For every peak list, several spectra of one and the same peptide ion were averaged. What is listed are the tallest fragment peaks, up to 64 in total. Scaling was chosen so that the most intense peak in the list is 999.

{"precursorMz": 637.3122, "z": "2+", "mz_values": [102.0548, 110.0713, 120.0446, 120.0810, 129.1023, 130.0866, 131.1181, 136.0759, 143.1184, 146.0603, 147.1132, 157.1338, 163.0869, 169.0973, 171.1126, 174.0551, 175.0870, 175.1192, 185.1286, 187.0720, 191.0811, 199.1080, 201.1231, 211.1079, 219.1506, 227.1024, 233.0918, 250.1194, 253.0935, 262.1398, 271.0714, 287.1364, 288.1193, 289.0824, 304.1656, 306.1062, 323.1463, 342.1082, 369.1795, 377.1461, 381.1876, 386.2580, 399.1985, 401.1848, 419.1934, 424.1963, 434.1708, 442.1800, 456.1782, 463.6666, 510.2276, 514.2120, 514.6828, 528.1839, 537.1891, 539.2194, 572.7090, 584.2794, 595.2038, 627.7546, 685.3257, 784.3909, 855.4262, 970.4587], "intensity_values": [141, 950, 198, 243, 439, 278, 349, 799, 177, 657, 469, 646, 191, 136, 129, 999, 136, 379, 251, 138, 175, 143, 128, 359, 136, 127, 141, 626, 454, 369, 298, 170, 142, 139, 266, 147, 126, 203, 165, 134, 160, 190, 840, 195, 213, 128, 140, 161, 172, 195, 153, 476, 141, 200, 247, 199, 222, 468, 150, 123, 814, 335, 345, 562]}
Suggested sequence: LW[+3.9949]DAVTGQHDK
Est. probability: 98%
PTMs: oxidation to kynurenine on W2 | Calculated monoisotopic mass: 1272.6099 Da | Matched intensity: 39% | Species: Escherichia coli
Annotated peaks:
110.0713: imm(H)
129.1023: y1-H2O
130.0866: y1-NH3
147.1132: y1
262.1398: y2
287.1364: TGQ internal
304.1656: b2
323.1463: GQH internal
377.1461: W[+3.9949]DA internal
381.1876: y3-H2O
399.1985: y3
401.1848: b3-H2O
419.1934: b3
424.1963: TGQH internal
510.2276: y4-NH3
584.2794: y5
685.3257: y6
784.3909: y7
855.4262: y8
970.4587: y9

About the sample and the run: Taxonomy: Escherichia coli. Fragmentation type: HCD.